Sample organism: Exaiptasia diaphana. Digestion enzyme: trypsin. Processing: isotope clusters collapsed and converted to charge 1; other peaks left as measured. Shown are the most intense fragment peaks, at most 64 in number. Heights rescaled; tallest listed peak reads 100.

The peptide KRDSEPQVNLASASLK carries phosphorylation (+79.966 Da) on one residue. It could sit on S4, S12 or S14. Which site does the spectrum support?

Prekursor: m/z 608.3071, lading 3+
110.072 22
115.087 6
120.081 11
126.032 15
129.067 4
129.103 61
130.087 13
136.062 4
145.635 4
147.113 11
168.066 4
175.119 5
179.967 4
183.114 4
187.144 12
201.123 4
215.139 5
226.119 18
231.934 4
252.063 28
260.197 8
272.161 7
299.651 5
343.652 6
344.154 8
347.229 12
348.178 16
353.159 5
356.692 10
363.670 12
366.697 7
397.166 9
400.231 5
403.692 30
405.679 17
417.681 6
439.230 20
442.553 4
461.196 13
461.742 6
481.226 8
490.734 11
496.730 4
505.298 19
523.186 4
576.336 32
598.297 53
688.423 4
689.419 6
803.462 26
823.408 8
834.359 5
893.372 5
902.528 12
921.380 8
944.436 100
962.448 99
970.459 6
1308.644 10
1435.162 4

The ion evidence from y5 at 505.298, y6 at 576.336 and y8 at 803.462 matches a modified S4 and not a modification on S12. ion(s): y5 at 505.298, y6 at 576.336 and y8 at 803.462 | fits: S4 | does not fit: S14. It sits on S4: KRDS[Phospho]EPQVNLASASLK.

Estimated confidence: 99%
Ion assignments: y1-H2O 129.103, y1-NH3 130.087, y1 147.113, y4-NH3^2 201.123, y2 260.197, LAS internal 272.161, b5-H3PO4^2 299.651, y3 347.229, b6-H3PO4^2 348.178, b6^2 397.166, b3 400.231, PQVN internal 439.230, b7^2 461.196, b8-H3PO4^2 461.742, y5 505.298, y6 576.336, b5-H3PO4 598.297, y7 689.419, y8 803.462, b7-H3PO4 823.408, y9 902.528, b7 921.380